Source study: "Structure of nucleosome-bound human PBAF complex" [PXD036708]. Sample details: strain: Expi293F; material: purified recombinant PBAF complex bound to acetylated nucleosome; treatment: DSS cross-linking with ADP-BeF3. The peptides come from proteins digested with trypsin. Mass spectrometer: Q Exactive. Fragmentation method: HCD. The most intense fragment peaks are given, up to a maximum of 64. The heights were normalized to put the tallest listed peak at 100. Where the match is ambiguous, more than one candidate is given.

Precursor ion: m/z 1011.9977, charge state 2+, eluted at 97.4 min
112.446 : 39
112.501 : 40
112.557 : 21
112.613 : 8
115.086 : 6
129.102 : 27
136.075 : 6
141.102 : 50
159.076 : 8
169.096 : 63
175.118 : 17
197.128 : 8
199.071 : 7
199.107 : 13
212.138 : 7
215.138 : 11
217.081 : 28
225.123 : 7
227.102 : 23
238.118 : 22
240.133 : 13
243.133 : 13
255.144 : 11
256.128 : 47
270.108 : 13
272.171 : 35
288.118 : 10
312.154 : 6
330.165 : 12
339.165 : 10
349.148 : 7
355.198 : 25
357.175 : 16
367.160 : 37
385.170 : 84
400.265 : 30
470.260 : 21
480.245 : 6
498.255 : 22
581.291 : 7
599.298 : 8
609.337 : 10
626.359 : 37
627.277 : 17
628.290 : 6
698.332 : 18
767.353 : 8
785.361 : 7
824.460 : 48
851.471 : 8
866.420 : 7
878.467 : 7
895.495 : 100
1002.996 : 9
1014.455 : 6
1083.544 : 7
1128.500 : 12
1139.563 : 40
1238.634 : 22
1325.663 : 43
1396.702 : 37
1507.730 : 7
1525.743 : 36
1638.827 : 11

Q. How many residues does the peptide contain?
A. A total of 19 residues.

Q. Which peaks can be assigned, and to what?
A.
141.10,a2
159.08,AS internal
169.10,b2
175.12,y1
199.07,SE-H2O internal
199.11,PT internal
215.14,EI-CO internal
217.08,SE internal
225.12,EI-H2O internal
227.10,PE internal
238.12,b3-H2O
243.13,EI internal
255.14,y2-NH3
256.13,b3
270.11,ASE-H2O internal
272.17,y2
288.12,ASE internal
312.15,SEI-H2O internal
330.17,SEI internal
355.20,PEK internal
357.18,a4
367.16,b4-H2O
385.17,b4
400.27,y3
470.26,a5
480.25,b5-H2O
498.26,b5
609.34,y5-NH3
626.36,y5
698.33,b7
767.35,b8-H2O
785.36,b8
824.46,y7
866.42,b9-H2O
878.47,y8-NH3
895.50,y8
1003.00,p-H2O^2
1128.50,b11
1139.56,y10
1238.63,y11
1325.66,y12
1396.70,y13
1507.73,y14-H2O
1525.74,y14
1638.83,y15

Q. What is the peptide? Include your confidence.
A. PASEIEASVEDAPTPEKPR
Estimated probability: 0.99

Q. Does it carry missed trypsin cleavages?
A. It has none.